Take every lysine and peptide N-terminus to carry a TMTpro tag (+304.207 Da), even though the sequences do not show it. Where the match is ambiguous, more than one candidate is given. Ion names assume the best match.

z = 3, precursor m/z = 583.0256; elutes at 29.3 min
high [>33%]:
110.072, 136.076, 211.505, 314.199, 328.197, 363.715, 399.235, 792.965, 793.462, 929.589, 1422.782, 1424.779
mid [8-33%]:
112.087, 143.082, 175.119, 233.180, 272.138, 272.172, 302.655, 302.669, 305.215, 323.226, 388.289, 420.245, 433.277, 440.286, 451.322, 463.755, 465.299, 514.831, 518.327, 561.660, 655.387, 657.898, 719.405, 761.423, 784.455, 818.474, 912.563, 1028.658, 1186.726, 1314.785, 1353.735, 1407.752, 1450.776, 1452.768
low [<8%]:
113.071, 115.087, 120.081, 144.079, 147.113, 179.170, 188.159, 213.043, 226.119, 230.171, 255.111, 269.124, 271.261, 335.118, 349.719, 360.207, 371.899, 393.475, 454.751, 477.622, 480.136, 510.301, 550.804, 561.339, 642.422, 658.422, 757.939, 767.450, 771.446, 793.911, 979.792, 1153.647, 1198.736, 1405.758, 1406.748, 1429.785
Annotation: 112.087: imm. R-NH3, 175.119: y1, 272.172: y2, 305.215: tag ion, 433.277: b1, 465.299: y5^2, 514.831: y6^2, 561.339: b2, 657.898: y9^2, 719.405: b4, 818.474: b5, 912.563: y5-NH3, 929.589: y5, 1028.658: y6, 1186.726: y8, 1314.785: y9
Best candidate: QQGTVPQKPR
ID confidence: secure
Could also be: none found
Monoisotopic mass: 1746.0397 Da | Precursor mass error: +8.7 ppm | Intensity explained: 19% | Cleavages seen: 6 of 9 | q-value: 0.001 | Species: Mus musculus | Precursor neutral mass: 1746.055 Da | Residues the ladder does not order: G3-T4, P6-K8

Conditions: The sample was prepared from Mus musculus. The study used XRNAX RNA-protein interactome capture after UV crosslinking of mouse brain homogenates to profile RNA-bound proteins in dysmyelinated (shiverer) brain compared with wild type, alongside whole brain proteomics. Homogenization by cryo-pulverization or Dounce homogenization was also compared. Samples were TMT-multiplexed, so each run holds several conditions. Proteins were proteolysed with trypsin. MS2 spectra: HCD, acquired on Q Exactive HF-X.